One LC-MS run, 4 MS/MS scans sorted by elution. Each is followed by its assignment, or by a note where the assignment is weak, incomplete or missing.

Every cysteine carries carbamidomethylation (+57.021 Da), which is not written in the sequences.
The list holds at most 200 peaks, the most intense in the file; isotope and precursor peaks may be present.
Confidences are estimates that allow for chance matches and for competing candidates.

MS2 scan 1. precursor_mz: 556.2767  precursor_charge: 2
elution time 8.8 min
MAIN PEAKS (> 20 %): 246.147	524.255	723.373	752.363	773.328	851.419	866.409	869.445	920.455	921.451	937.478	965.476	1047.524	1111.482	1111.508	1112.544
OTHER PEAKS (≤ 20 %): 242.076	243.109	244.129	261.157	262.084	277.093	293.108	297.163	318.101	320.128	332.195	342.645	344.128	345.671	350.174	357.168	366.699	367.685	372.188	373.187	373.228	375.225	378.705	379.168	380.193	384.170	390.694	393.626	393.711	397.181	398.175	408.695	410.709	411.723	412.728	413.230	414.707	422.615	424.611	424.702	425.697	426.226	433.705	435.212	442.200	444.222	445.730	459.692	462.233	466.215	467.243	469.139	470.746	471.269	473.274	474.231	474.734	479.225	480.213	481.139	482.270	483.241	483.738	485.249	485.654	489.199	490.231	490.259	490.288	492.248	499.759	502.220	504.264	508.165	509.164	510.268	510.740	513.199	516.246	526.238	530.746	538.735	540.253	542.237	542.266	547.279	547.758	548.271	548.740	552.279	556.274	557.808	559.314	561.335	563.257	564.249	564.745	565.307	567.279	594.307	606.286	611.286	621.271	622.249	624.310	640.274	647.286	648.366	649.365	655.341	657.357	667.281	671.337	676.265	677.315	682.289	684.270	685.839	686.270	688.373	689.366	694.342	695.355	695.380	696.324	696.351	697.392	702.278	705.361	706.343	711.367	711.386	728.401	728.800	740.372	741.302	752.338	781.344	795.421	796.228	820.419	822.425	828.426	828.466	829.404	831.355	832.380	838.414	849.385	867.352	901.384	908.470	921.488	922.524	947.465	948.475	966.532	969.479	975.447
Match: no confident match
Precursor neutral mass: 1110.539 Da

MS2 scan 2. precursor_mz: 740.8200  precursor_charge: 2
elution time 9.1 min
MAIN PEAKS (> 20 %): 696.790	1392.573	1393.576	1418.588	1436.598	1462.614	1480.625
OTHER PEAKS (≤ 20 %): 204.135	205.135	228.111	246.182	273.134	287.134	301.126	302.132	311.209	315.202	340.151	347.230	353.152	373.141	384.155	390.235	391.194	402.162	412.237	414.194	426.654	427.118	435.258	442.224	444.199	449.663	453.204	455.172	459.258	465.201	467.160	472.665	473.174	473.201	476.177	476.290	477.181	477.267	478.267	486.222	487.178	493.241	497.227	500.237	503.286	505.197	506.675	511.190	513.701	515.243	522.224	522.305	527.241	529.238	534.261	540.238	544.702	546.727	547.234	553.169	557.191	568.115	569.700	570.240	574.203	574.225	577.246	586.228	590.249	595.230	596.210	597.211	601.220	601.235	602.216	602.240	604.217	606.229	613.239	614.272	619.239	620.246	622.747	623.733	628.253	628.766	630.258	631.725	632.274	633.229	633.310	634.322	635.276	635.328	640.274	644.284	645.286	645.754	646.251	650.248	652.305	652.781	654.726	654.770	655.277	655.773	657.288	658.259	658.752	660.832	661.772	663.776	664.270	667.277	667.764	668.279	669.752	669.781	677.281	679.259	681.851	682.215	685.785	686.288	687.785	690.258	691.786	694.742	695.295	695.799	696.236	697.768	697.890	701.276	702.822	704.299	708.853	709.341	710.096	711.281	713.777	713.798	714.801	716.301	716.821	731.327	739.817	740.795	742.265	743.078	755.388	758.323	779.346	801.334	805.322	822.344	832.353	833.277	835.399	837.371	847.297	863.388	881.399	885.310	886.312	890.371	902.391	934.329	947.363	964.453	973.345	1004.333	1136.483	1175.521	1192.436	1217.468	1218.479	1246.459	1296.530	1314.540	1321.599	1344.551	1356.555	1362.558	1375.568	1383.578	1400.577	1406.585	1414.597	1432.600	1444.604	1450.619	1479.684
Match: unidentified
Precursor neutral mass: 1479.625 Da

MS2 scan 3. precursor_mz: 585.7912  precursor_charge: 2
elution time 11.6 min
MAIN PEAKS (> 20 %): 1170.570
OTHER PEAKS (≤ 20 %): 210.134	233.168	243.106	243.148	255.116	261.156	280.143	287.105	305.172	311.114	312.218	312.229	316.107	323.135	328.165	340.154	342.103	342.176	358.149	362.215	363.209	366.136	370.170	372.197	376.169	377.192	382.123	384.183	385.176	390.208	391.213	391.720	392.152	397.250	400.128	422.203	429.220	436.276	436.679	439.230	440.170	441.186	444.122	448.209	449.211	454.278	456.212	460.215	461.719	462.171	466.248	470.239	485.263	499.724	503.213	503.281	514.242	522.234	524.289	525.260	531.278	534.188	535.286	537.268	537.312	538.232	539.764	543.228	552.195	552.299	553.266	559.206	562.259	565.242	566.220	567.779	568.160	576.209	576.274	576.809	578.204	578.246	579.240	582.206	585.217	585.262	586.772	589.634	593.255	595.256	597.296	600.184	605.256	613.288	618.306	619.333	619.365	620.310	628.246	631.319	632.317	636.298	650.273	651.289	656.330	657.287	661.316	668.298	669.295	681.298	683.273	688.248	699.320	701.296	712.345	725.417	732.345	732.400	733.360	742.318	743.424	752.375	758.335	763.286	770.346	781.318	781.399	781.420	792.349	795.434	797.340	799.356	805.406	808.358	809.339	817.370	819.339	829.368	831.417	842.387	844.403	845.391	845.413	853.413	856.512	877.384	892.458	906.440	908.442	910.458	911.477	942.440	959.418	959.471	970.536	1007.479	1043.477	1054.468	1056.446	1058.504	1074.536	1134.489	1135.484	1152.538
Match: unknown
Precursor neutral mass: 1169.568 Da

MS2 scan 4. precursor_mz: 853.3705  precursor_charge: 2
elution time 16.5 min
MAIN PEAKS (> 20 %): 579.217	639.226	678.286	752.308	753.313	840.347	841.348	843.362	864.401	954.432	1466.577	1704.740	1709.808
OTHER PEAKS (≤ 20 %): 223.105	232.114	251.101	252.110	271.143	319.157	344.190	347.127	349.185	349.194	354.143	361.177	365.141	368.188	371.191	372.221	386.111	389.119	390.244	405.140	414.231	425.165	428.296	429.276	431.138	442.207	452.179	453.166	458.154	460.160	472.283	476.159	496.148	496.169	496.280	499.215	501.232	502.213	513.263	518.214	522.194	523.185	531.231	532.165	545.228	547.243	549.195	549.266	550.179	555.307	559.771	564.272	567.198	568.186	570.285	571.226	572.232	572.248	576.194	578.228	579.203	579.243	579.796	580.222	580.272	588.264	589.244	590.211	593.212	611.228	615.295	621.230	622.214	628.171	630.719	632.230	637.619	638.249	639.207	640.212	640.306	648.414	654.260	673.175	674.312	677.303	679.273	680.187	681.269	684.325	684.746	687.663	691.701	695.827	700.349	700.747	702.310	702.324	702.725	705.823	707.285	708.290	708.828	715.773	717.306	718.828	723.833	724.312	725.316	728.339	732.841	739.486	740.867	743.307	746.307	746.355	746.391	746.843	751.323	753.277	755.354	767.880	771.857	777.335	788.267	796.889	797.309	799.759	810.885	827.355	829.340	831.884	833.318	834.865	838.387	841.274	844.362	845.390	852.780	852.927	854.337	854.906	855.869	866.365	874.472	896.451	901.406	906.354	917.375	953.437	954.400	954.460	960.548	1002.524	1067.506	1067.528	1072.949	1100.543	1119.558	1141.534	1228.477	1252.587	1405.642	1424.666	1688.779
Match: unidentified
Precursor neutral mass: 1704.726 Da

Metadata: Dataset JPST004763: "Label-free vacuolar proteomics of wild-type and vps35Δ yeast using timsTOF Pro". This one is from Saccharomyces cerevisiae. Vacuoles were isolated from wild-type and vps35 deletion Saccharomyces cerevisiae grown to stationary phase and analysed by label-free proteomics. The aim was to identify retromer cargoes that accumulate in vacuoles when the retromer subunit Vps35 is missing. The protease used was trypsin. Spectra from timsTOF Pro.